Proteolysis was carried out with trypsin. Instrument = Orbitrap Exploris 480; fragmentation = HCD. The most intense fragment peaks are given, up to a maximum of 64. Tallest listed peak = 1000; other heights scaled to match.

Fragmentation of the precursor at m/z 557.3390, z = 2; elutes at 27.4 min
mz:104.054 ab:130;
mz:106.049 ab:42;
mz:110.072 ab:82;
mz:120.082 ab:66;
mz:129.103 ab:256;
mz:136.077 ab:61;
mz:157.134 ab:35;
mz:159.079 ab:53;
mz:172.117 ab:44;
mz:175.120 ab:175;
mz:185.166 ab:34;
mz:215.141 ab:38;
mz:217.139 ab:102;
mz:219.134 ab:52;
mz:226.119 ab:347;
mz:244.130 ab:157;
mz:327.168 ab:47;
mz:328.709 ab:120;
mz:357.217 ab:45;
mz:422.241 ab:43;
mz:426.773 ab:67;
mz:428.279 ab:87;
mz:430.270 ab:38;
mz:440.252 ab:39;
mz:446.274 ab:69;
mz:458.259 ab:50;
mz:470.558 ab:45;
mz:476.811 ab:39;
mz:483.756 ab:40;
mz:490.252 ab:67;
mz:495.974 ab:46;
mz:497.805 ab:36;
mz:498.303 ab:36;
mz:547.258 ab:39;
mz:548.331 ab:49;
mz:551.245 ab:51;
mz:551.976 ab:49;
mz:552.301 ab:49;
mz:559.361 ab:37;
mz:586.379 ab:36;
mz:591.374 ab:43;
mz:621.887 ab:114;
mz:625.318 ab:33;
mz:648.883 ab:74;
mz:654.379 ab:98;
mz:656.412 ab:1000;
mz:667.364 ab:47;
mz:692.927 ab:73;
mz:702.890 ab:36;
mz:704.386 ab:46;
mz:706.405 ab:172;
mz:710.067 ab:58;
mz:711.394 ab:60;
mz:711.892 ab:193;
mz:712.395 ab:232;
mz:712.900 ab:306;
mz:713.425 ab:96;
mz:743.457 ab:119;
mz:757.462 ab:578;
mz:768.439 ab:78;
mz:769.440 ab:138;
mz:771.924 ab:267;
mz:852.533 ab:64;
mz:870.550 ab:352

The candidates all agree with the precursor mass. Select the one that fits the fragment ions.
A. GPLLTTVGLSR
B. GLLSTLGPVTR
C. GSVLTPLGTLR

(C)
A count of matched b and y ions gives 2 for A, 1 for B and 10 for C.

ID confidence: 0.99
Fragment matches:
- int GT, 159.079
- y1, 175.120
- int LT, 215.141
- b3-H2O, 226.119
- b3, 244.130
- y6^2, 328.709
- b4, 357.217
- y8-H2O^2, 426.773
- a5, 430.270
- b5-H2O, 440.252
- y4, 446.274
- b5, 458.259
- p-H2O^2, 548.331
- y5, 559.361
- y6, 656.412
- y7, 757.462
- y8-H2O, 852.533
- y8, 870.550